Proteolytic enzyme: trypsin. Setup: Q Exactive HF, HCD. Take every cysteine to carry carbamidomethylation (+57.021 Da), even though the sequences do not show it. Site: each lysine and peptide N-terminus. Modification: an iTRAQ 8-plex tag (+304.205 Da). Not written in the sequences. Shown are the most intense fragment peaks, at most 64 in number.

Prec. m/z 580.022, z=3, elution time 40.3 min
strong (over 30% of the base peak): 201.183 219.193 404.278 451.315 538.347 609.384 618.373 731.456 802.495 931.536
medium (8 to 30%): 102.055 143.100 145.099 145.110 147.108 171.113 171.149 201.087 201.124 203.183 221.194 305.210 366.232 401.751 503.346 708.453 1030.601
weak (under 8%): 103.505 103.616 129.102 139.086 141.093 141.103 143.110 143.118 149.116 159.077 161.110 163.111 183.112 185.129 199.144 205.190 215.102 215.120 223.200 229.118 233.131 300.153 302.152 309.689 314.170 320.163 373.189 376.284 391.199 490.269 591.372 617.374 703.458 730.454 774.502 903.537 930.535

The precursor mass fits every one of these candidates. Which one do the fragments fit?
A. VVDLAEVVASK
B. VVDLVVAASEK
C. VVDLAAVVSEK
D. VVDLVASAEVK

Chosen: A (VVDLAEVVASK).

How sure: firm, 99%
Fragment matches: [(451.315, "y1"), (538.347, "y2"), (609.384, "y3"), (708.453, "y4"), (404.278, "b1"), (503.346, "b2"), (618.373, "b3"), (731.456, "b4"), (802.495, "b5"), (931.536, "b6"), (1030.601, "b7"), (591.372, "y3-H2O"), (376.284, "a1"), (703.458, "a4"), (774.502, "a5"), (903.537, "a6"), (143.118, "internal VA-CO"), (159.077, "internal AS"), (171.113, "internal VA"), (171.149, "internal VV-CO"), (185.129, "internal LA"), (199.144, "internal VV"), (201.087, "internal AE"), (201.124, "internal DL-CO"), (215.102, "internal VD"), (229.118, "internal DL"), (300.153, "internal DLA"), (314.170, "internal LAE"), (102.055, "immonium E"), (305.210, "intact tag")]